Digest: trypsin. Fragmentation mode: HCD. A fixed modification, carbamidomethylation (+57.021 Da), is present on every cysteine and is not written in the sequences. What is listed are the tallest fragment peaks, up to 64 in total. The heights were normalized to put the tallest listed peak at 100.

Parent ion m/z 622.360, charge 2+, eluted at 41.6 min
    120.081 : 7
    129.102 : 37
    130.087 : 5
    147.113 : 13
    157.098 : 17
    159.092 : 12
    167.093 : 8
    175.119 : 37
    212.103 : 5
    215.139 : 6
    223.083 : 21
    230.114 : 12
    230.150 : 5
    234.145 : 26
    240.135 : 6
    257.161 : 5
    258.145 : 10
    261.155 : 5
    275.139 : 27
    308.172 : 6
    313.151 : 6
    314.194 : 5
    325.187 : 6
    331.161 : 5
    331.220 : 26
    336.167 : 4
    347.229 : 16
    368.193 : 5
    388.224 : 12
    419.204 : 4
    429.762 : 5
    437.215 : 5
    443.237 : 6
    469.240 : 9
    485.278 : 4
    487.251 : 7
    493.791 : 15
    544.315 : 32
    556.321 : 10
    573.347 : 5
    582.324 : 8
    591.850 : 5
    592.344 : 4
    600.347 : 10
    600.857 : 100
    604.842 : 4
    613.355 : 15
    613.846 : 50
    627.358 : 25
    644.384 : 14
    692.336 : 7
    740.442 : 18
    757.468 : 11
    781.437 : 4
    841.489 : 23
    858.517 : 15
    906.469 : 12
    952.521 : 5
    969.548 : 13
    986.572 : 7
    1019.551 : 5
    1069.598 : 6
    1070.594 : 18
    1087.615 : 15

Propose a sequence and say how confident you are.
(+43.01)-LTQTLAIERR (confidence 99%)

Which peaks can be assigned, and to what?
129.102: a1+
157.098: b1+
175.119: y1+
212.103: internal-TQ-H2O
215.139: internal-TL
230.114: internal-TQ
230.150: a2+
240.135: b2-H2O+
258.145: b2+
313.151: internal-TQT-H2O
314.194: y2-NH3+
331.161: internal-TQT
331.220: y2+
368.193: b3-H2O+
429.762: y7++
443.237: y3-NH3+
469.240: b4-H2O+
485.278: y8-NH3++
487.251: b4+
493.791: y8++
544.315: y9++
556.321: y4-NH3+
573.347: y4+
582.324: b5-H2O+
613.355: parent-H2O++
613.846: parent-NH3++
627.358: y5-NH3+
644.384: y5+
740.442: y6-NH3+
757.468: y6+
841.489: y7-NH3+
858.517: y7+
969.548: y8-NH3+
986.572: y8+
1069.598: b9+
1070.594: y9-NH3+
1087.615: y9+

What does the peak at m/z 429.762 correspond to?
Identity of m/z 429.762: y7++ - the last 7 residues (TLAIERR), charge 2+.

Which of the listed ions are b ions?
b1, b2, b4 and b9.